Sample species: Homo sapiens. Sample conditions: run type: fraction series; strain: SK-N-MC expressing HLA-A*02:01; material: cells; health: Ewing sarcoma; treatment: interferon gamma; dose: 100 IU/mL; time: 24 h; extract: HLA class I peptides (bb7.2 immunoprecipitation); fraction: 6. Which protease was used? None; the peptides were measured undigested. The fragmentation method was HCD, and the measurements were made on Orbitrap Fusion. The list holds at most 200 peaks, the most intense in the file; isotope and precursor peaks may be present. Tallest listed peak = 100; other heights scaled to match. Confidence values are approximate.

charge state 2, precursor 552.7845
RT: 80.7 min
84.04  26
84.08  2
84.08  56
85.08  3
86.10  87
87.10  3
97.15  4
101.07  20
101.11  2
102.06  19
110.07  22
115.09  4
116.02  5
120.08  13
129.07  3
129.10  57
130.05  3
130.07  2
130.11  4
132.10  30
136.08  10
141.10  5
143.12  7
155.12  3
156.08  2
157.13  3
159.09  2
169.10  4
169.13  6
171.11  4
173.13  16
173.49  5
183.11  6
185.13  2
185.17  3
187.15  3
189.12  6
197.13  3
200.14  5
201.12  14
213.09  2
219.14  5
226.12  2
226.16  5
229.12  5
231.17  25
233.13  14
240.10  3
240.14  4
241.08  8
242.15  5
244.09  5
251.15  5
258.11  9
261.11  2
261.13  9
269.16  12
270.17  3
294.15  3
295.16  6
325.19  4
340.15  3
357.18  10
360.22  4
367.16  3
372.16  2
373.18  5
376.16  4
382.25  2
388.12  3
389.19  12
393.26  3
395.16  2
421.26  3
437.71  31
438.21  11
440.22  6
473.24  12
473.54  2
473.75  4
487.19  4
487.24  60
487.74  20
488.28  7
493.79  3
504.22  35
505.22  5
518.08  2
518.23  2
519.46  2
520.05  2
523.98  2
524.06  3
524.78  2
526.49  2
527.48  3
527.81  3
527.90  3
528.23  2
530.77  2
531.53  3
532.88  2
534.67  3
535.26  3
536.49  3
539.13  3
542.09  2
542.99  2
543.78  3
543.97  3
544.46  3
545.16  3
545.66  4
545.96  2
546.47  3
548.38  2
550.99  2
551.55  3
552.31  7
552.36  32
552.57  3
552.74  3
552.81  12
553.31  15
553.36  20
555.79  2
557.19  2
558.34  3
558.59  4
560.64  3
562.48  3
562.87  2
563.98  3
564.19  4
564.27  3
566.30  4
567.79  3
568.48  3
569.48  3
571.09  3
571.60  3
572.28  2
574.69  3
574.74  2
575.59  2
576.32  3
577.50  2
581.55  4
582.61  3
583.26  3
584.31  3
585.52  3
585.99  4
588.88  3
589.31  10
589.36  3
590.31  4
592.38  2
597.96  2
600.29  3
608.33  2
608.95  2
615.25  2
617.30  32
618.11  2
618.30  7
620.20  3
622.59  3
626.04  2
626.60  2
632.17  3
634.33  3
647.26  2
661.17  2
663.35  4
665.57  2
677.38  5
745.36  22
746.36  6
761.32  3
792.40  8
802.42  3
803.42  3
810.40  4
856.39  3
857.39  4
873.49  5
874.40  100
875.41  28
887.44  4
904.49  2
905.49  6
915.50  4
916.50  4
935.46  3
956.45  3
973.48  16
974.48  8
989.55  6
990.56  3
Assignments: y1 (132.10), y2 (231.17), y3 (360.22), y4 (488.28), b2 (261.13), b3 (389.19), b4 (504.22), b5 (617.30), b6 (745.36), b7 (874.40), b8 (973.48), b2-CH4SO (197.13), b3-CH4SO (325.19), b3-NH3 (372.16), b4-CH4SO (440.22), b4-NH3 (487.19), b7-CH4SO (810.40), b7-H2O (856.39), b7-NH3 (857.39), b8-NH3 (956.45), a2 (233.13), a5 (589.31), precursor-H2O++ (543.78), internal LQD (357.18), E-H2O immonium (84.04), L/I immonium (86.10), Q immonium (101.07), E immonium (102.06), L/I immonium iso1 (87.10), b4 iso1 (505.22), a5 iso1 (590.31), b5 iso1 (618.30), b6 iso1 (746.36), b7 iso1 (875.41), b8 iso1 (974.48)
Potential peptides:
1) M[Oxidation]LQDIQEVL [secure]
Matched intensity: 39% | Protein match: E3 ubiquitin-protein ligase TRIM68 (TRIM68, Q6AZZ1) | Position in protein: 259-267 | Stretches of unproven order: M1-L2